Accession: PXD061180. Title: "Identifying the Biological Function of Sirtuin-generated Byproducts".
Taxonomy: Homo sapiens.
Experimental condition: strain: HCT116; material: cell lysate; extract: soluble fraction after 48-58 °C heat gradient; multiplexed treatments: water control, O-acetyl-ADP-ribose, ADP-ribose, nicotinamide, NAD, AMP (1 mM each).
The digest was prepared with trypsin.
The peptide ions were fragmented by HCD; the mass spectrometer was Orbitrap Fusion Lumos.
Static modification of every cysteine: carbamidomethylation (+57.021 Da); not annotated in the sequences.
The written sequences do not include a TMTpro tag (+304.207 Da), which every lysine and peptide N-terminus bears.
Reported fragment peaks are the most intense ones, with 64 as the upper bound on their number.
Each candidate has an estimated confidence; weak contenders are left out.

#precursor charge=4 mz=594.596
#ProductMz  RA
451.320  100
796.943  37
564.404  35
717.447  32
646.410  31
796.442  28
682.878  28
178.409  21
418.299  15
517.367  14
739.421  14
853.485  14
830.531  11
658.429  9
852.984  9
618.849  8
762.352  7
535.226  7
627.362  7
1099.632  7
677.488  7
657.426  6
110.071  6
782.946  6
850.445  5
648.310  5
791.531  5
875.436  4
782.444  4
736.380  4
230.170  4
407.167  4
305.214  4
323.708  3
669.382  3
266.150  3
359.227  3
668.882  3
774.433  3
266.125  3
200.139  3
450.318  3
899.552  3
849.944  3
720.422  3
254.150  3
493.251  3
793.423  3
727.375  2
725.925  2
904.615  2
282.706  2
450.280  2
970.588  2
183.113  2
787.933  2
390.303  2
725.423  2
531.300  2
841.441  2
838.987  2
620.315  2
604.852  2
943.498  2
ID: LVEALCAEH[Oxidation]QINLIK
Est. probability: 70%
Alternative assignments: nothing close
Peak assignments:
m/z 451.320: y1
m/z 564.404: y2
m/z 282.706: y2++
m/z 677.488: y3
m/z 791.531: y4
m/z 904.615: y5
m/z 418.299: b1
m/z 517.367: b2
m/z 646.410: b3
m/z 717.447: b4
m/z 830.531: b5
m/z 736.380: b10++
m/z 849.944: b12++
m/z 727.375: b10-H2O++
m/z 390.303: a1
m/z 110.071: immonium H
m/z 305.214: whole tag
m/z 850.445: b12++ isotope